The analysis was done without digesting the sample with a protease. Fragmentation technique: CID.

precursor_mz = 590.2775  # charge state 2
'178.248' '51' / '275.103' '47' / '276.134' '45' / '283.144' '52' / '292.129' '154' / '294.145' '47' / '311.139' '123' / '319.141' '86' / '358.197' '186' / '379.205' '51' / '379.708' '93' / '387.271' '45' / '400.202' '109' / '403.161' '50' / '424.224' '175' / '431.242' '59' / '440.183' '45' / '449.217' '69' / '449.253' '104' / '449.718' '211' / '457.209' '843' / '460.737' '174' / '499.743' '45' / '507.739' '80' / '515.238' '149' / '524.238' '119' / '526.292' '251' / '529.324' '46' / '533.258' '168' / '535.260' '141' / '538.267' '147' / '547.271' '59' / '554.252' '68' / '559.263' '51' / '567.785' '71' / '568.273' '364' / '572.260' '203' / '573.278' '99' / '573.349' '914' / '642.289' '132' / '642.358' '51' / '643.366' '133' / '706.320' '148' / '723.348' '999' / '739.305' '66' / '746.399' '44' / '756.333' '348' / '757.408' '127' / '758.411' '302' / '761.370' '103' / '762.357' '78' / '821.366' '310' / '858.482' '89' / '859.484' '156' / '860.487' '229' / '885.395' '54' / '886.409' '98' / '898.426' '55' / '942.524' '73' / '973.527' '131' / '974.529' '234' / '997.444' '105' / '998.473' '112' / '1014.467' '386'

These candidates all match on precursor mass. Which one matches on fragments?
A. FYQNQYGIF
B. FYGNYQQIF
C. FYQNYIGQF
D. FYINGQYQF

The answer is D. Matched b and y ions: 2 for A, 2 for B, 4 for C and 10 for D.

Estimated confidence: secure, 99%
Marked peaks:
y2-18 276.134
a2 283.144
y2 294.145
b2 311.139
b3 424.224
y3-17 440.183
y3 457.209
b4 538.267
y5 642.289
b6-17 706.320
b6 723.348
y6-17 739.305
y6 756.333
b7 886.409
b8-17 997.444
b8 1014.467